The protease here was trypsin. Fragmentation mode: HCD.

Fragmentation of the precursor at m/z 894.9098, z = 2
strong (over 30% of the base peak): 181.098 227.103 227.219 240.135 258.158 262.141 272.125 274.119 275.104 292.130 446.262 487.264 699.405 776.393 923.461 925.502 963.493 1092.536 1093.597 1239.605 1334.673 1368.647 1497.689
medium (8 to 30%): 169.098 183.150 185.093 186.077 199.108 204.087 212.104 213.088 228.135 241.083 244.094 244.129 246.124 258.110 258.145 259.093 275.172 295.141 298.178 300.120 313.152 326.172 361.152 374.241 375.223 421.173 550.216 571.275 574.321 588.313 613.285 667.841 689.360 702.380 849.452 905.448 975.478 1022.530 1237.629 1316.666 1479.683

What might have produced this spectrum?
YQEEFENFQQALDK
Conf.: very strong, 99%
Lower-ranked matches: none in contention

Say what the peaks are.
262.141 (y2+); 375.223 (y3+); 446.262 (y4+); 574.321 (y5+); 702.380 (y6+); 849.452 (y7+); 963.493 (y8+); 1092.536 (y9+); 1239.605 (y10+); 1368.647 (y11+); 1497.689 (y12+); 292.130 (b2+); 421.173 (b3+); 550.216 (b4+); 244.129 (y2-H2O+); 1479.683 (y12-H2O+); 274.119 (b2-H2O+); 275.104 (b2-NH3+)
Another precursor seems to contribute: SWSPLPDSYSQTPGGTVFSTTPGGTR, charge 3, m/z 895.10; its peaks: 361.152 (b3+); 487.264 (y5+); 588.313 (y6+); 689.360 (y7+); 776.393 (y8+); 923.461 (y9+); 1022.530 (y10+); 1237.629 (y13+); 1334.673 (y14+)